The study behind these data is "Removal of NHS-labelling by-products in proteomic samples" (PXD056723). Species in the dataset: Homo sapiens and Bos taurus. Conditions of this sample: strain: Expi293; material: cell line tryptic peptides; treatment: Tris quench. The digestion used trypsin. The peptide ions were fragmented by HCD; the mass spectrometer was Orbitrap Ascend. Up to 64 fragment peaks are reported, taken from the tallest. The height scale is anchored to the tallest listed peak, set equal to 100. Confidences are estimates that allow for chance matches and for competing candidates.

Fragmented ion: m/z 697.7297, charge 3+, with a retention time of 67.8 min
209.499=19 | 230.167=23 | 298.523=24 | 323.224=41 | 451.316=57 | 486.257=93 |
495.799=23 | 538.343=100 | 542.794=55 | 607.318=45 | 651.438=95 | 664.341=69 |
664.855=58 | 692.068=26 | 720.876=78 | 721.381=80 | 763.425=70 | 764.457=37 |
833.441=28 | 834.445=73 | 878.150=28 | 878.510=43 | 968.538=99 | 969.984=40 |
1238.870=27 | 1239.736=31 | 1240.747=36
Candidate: (tmtpro)-TELDAHLENLLSK(tmtpro)
Confidence: 99%
Modified residues: a TMTpro tag on the N-terminus and a TMTpro tag on K13 | Calculated monoisotopic mass: 2090.1869 Da | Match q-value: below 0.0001 | Precursor neutral mass: 2090.167 Da | Order not fixed by the main ion series: T1-D4
Assigned peaks:
209.499=19 (?) | 230.167=23 (?) | 298.523=24 (?) | 323.224=41 (?) | 451.316=57 (y1) | 486.257=93 (b6++) |
495.799=23 (y6-NH3++) | 538.343=100 (y2) | 542.794=55 (b7++) | 607.318=45 (b8++) | 651.438=95 (y3) | 664.341=69 (b9++) |
664.855=58 (?) | 692.068=26 (p-NH3+++) | 720.876=78 (b10++) | 721.381=80 (b10++ M+1) | 763.425=70 (b4) | 764.457=37 (?) |
833.441=28 (?) | 834.445=73 (b5) | 878.150=28 (?) | 878.510=43 (?) | 968.538=99 (?) | 969.984=40 (?) |
1238.870=27 (?) | 1239.736=31 (y8-H2O) | 1240.747=36 (y8-NH3)